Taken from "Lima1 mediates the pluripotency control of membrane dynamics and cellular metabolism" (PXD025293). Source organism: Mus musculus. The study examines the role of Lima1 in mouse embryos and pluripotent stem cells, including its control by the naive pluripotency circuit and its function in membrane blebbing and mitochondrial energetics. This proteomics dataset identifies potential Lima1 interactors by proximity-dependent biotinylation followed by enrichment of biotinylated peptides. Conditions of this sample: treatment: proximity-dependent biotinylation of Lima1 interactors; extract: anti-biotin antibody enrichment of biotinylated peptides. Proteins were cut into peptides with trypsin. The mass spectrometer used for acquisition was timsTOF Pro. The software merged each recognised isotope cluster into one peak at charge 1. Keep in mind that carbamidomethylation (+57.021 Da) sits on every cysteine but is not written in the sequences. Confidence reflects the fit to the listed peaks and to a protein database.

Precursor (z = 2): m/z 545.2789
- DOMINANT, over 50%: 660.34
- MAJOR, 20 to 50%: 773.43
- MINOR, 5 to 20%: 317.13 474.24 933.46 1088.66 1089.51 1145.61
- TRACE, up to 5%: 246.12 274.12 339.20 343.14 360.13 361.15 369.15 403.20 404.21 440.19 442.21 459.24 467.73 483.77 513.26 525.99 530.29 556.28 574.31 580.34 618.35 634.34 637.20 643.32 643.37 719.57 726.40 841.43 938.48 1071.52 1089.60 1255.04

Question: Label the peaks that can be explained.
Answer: 403.20 -> y3+, 474.24 -> y4+, 660.34 -> y6+, 773.43 -> y7+, 933.46 -> y8+, 317.13 -> b3+, 556.28 -> y5-NH3+, 643.32 -> y6-NH3+, 246.12 -> internal-CI-CO, 274.12 -> internal-CI, 343.14 -> internal-CIS-H2O, 361.15 -> internal-CIS

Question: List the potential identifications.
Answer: GVCISVANNR
Conf.: 99%
Also possible: -

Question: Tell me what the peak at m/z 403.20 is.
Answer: m/z 403.20 is y3+: the last 3 residues (NNR), charge 1+.